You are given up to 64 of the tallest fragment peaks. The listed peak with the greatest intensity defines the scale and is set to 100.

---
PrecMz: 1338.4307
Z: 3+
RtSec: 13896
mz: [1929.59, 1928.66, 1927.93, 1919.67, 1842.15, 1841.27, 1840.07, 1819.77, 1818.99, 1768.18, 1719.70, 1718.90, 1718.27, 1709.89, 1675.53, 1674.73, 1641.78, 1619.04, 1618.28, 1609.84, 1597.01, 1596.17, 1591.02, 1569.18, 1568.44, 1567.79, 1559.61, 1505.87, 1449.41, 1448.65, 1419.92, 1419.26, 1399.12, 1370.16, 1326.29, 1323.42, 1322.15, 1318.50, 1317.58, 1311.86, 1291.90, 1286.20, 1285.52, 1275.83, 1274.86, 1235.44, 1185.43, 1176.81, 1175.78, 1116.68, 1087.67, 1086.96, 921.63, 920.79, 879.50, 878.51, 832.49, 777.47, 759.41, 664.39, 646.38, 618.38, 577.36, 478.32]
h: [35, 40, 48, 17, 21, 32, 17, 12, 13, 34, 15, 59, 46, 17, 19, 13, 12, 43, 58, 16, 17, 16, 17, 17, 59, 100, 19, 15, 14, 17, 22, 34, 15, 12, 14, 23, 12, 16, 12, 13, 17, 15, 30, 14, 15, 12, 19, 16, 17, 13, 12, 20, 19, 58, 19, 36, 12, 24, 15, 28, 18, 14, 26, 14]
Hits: {"(+229.16)-TFVSITPAEVGVLVGK(+229.16)DRSSFFVN(+0.98)GLTLGGQK(+229.16) as its M+1 isotope": "fairly confident, 90%"}
PTMs: a TMT 6/10/11-plex tag on the N-terminus, a TMT 6/10/11-plex tag on K16, deamidation on N24 and a TMT 6/10/11-plex tag on K32; Formula: C175[13C]12H302N41[15N]3O52; Calculated monoisotopic mass: 4011.2653 Da; Intensity explained: 48%; Source protein: Profilin-1 (Pfn1, P62963); Species: Rattus norvegicus; Observed mass: 4012.270 Da (M+1 peak); Order not shown by the fragments: P7-E9, G11-V12, V14-D17, R18-F22, G25-L26, G29-Q31
Fragment matches: y4 = 618.38; y6 = 832.49; y19++ = 1235.44; y20++ = 1291.90; y22++ = 1370.16; y23++ = 1419.26; y26++ = 1567.79; y27++ = 1618.28; y29++ = 1718.90; y30++ = 1768.18; y31++ = 1841.27; b2 = 478.32; b3 = 577.36; b4 = 664.39; b5 = 777.47; b6 = 878.51; b9 = 1175.78; b10 = 1274.86; b17++ = 1086.96; b22++ = 1399.12; b23++ = 1448.65; b24++ = 1505.87; b26++ = 1591.02; b27++ = 1641.78; b31++ = 1818.99; b4-H2O = 646.38; b5-H2O = 759.41; b6 M+1 = 879.50; b10 M+1 = 1275.83

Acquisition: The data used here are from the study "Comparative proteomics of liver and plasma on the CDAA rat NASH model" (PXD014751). The sample was taken from Rattus norvegicus. Sample conditions: strain: Han Wistar (RjHan:WI); time: 12 weeks on diet; diet: CDAA and CSAA animals mixed in one TMT plex. Peptides were generated by digestion with trypsin. Tandem mass spectra were obtained on Orbitrap Fusion Lumos by means of CID fragmentation. Fragment tolerance: 0.5 m/z.